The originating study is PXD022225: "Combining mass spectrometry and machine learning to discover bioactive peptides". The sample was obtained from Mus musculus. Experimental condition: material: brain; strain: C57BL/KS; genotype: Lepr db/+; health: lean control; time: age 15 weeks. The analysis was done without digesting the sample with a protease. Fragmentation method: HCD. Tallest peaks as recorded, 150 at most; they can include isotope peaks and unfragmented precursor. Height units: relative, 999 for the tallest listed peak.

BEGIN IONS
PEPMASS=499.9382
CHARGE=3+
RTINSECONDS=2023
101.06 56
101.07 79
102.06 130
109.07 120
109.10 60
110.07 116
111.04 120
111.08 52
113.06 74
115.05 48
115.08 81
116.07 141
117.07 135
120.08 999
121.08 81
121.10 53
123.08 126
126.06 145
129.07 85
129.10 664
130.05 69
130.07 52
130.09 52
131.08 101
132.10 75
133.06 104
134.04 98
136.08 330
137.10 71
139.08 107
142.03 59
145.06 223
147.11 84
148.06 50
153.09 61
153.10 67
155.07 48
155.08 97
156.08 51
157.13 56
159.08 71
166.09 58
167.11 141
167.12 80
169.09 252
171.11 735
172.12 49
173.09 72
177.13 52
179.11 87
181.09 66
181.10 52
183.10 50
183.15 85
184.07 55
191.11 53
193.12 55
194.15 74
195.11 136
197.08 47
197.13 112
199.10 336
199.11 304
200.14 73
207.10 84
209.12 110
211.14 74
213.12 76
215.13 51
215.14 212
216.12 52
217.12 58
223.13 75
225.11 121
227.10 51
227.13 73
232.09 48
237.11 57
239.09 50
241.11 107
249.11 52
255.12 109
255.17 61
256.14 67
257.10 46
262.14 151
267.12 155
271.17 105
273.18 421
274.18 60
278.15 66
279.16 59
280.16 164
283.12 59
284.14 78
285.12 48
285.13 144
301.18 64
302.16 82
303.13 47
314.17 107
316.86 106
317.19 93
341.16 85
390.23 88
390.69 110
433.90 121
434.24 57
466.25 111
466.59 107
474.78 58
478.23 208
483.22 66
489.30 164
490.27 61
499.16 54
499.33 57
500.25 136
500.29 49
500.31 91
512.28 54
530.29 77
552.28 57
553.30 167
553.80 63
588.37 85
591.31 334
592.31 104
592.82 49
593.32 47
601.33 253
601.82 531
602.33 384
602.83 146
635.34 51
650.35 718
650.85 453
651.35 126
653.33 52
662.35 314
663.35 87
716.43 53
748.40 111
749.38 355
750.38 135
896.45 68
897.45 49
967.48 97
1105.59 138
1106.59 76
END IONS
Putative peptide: TPPPPYEQVVKDK
ID confidence: 0.99
Chemical formula: C69H108N16O21; Calculated mass: 1496.7875 Da; Source protein: WW domain binding protein VOPP1 (Vopp1, Q8R1C3); Protein's organism: Mus musculus; Observed mass: 1496.793 Da; Residues whose order the peaks leave open: none
Labelled peaks:
immonium Q: 101.07
immonium E: 102.06
y1-H2O: 129.10
y1-NH3: 130.09
immonium Y: 136.08
y1: 147.11
a2: 171.11
a2 M+1: 172.12
b2-H2O: 181.10
b2: 199.11
y2: 262.14
b3-H2O: 278.15
y3: 390.23
y11+++: 433.90
y11+++ M+1: 434.24
y12+++: 466.25
y12+++ M+1: 466.59
y4: 489.30
b5: 490.27
internal PPPPY: 552.28
y9++: 553.30
y9++ M+1: 553.80
y5: 588.37
y10++: 601.82
y10++ M+1: 602.33
y10++ M+2: 602.83
y11++: 650.35
y11++ M+1: 650.85
y11++ M+2: 651.35
b6: 653.33
y6: 716.43
y9: 1105.59
y9 M+1: 1106.59